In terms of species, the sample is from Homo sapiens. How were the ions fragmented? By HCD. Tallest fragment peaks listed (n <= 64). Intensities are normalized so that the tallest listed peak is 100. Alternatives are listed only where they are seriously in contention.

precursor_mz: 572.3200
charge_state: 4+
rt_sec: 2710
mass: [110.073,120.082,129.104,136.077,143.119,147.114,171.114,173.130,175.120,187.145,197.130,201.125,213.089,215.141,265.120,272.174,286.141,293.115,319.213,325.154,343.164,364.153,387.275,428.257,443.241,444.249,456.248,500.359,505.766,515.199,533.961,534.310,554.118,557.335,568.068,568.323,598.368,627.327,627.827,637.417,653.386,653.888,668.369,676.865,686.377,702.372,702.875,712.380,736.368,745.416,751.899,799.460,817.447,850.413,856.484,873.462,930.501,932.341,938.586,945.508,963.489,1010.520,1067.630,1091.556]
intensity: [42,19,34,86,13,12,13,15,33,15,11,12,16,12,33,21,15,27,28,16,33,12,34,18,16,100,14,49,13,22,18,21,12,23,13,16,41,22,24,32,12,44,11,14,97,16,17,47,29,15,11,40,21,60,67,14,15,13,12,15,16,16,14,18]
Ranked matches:
* RTLSDYNIQKESTLHLVLR [fairly confident, 90%]
Mods: none | Elemental formula: C100H168N30O31 | Calculated mass: 2285.2492 Da | Mass error: +0.7 ppm | Bond coverage: 10 of 18 | Measured neutral mass: 2285.251 Da | Order not shown by the fragments: R1-Y6, S12-L14, V17-L18
Peak assignments:
immonium H	110.073
immonium Y	136.077
y1	175.120
y5(2+)	319.213
y3	387.275
y4	500.359
prec-NH3(4+)	568.068
prec-NH3(4+) M+1	568.323
y10(2+)	598.368
y5	637.417
y11-H2O(2+)	653.386
y11-NH3(2+)	653.888
b6	736.368
b7	850.413
y8	938.586
b8	963.489
y9	1067.630
b9	1091.556